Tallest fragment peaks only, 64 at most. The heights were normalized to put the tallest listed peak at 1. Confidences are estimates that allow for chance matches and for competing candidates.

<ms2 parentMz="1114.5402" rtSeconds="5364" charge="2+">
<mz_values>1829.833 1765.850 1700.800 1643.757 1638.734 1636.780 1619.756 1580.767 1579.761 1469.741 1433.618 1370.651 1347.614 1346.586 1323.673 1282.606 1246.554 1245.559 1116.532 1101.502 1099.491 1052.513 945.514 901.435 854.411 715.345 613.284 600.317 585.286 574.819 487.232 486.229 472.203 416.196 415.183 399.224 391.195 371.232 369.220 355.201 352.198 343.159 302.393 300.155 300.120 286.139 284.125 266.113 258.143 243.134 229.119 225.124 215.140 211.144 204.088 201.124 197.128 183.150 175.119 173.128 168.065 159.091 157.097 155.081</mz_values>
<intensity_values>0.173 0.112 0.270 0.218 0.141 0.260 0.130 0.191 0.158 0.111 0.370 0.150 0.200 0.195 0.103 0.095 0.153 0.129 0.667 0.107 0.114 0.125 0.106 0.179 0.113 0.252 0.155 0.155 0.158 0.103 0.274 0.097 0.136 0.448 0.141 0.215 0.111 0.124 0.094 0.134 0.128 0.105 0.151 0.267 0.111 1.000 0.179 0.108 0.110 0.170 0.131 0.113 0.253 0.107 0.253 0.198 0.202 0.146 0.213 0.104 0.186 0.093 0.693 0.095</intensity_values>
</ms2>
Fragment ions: [(416.196, "y3"), (487.232, "y4"), (600.317, "y5"), (715.345, "y6"), (901.435, "y7"), (1245.559, "y10"), (1433.618, "y12"), (1643.757, "y14"), (1700.800, "y15"), (1829.833, "y16"), (157.097, "b2"), (286.139, "b3"), (399.224, "b4"), (585.286, "b6"), (215.140, "y2-CH4SO"), (352.198, "y3-CH4SO"), (1052.513, "y9-CH4SO"), (1099.491, "y9-NH3"), (1282.606, "y11-CH4SO"), (1765.850, "y16-CH4SO"), (258.143, "a3"), (371.232, "a4"), (155.081, "int. GP"), (173.128, "int. LS-CO"), (183.150, "int. PL-CO"), (201.124, "int. LS"), (211.144, "int. PL"), (225.124, "int. EI-H2O"), (229.119, "int. VE"), (243.134, "int. EI"), (266.113, "int. EGP-H2O"), (284.125, "int. EGP"), (300.155, "int. IEG"), (159.091, "imm W"), (1246.554, "y10 iso1")]
Sequence: GVEIEGPLSTETNWDIAHM(ox)I (confidence 80%) / GVEIEGPLSTETNWDIAH(ox)MI (confidence 10%)
These differ only in where the modification sits.
Organism: Homo sapiens

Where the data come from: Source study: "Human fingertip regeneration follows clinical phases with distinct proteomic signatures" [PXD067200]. Origin (species): Homo sapiens. Recorded for this sample: material: wound fluid; clinical group: fingertip amputation wound; treatment: silicone finger cap. Digestion of the proteins employed trypsin. The measurements were made on Q Exactive HF.